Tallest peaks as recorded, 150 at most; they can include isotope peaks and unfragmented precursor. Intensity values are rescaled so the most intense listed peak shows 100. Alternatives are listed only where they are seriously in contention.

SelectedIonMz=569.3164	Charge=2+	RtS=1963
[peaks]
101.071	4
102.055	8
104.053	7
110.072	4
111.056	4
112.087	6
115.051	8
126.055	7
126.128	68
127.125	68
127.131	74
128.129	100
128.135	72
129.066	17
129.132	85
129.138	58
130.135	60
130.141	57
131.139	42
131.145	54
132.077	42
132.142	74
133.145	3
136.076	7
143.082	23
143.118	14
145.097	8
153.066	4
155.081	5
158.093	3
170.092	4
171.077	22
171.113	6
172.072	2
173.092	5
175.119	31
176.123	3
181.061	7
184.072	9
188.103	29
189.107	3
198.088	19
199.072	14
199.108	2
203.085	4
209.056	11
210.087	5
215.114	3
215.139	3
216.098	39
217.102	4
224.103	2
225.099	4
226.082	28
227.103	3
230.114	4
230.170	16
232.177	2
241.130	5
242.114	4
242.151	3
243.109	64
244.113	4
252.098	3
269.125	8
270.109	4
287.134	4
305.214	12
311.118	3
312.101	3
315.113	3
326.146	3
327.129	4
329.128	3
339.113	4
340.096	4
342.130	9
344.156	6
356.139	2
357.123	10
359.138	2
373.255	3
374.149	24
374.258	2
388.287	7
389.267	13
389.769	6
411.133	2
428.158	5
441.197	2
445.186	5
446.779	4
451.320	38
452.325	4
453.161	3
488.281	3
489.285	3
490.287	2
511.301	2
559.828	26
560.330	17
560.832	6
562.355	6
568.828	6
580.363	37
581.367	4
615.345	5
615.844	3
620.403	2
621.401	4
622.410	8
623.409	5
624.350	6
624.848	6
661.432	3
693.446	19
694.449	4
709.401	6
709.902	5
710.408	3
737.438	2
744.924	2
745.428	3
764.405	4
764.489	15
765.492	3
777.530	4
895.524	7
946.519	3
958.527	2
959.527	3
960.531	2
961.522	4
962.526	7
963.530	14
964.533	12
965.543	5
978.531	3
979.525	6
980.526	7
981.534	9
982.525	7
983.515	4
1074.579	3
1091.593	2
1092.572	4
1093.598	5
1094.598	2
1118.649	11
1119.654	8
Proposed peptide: NQMAIEK(tmtpro) [confident]
PTMs: a TMTpro tag on K7
Elemental formula: C42[13C]7H85N11[15N]2O15S
Monoisotopic mass: 1136.6184 Da
Precursor error: -0.2 ppm
Bonds covered: 5 of 6
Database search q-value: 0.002
Taxon: Arabidopsis thaliana
Order taken from the database: N1-Q2
Identified fragments: y1 +K(tmtpro) 451.32, y2 +E 580.36, y3 +I 693.45, y4 +A 764.49, y5 +M 895.52, b2 +NQ 243.11, b3 +M 374.15, b4 +A 445.19, y2-H2O 562.36, b2-H2O 225.10, b2-NH3 226.08, b3-H2O 356.14, b3-NH3 357.12, b4-NH3 428.16, a2 215.11, immonium Q 101.07, immonium E 102.06, immonium M 104.05, cleaved tag 305.21, reporter ion 126.13, reporter ion 127.13, reporter ion 127.13, reporter ion 128.13, reporter ion 128.14, reporter ion 129.13, reporter ion 129.14, reporter ion 130.14, reporter ion 130.14, reporter ion 131.14, reporter ion 131.15, reporter ion 132.14, reporter ion 133.15, b2 M+1 244.11, y1 M+1 452.33, y2 M+1 581.37, y3 M+1 694.45, y4 M+1 765.49

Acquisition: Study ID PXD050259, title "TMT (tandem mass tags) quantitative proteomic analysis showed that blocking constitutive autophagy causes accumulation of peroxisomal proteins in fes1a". Organism: Arabidopsis thaliana. The sample was digested using trypsin. Fragment spectra were generated by HCD and measured on Q Exactive HF.